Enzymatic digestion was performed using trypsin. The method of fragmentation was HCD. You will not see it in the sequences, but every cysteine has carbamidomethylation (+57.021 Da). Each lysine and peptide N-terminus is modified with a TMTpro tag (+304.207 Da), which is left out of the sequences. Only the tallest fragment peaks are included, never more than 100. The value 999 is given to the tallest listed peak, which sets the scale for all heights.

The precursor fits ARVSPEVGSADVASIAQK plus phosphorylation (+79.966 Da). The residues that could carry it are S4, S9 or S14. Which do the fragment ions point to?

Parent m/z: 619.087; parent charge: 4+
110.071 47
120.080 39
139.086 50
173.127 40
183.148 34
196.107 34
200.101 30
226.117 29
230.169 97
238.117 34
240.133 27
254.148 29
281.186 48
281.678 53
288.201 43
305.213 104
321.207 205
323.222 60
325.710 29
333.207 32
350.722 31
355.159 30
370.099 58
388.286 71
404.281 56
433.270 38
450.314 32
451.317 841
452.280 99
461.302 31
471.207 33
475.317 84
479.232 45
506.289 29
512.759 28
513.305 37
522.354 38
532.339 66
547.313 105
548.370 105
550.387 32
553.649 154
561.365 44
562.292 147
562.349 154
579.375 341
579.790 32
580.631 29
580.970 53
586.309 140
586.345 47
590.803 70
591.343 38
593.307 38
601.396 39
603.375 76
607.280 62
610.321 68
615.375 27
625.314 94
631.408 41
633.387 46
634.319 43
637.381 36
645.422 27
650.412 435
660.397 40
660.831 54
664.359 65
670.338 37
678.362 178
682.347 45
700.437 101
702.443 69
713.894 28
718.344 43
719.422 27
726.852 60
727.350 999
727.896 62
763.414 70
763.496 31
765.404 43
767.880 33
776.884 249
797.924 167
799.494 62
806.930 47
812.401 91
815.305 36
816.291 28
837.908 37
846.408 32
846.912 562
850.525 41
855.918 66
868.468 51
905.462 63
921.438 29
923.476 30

It is S4, and not S9, that fits b6(2+) at 512.759, b7(2+) at 562.292 and b8(2+) at 590.803. Ion(s) b7(2+) at 562.292, b11(2+) at 727.350 and b12(2+) at 776.884: match for S4, no match for S14. ARVS(+79.97)PEVGSADVASIAQK, with S4 as the site.

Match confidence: 99%
Assignments: 727.35 = b11(2+), 451.32 = y1, 846.91 = b14-H2O(2+), 650.41 = y3, 579.38 = y2, 776.88 = b12(2+), 678.36 = b11-H3PO4(2+), 562.35 = y2-NH3, 562.29 = b7(2+), 305.21 = intact tag, 700.44 = b4-H3PO4, 452.28 = y6-H2O(2+), 625.31 = b9-H2O(2+), 812.40 = b13(2+), 763.41 = b13-H3PO4(2+), 590.80 = b8(2+), 855.92 = b14(2+), 727.90 = b12-H3PO4(2+), 660.83 = b10-H2O(2+), 281.68 = y2-NH3(2+), 806.93 = b14-H3PO4(2+), 633.39 = y3-NH3, 561.37 = y2-H2O, 634.32 = b9(2+), 718.34 = b11-H2O(2+), 850.53 = y5, 513.31 = b7-H3PO4(2+), 767.88 = b12-H2O(2+), 763.50 = y4, 350.72 = b4-H3PO4(2+), 200.10 = internal-AQ, 325.71 = y3(2+), 512.76 = b6(2+)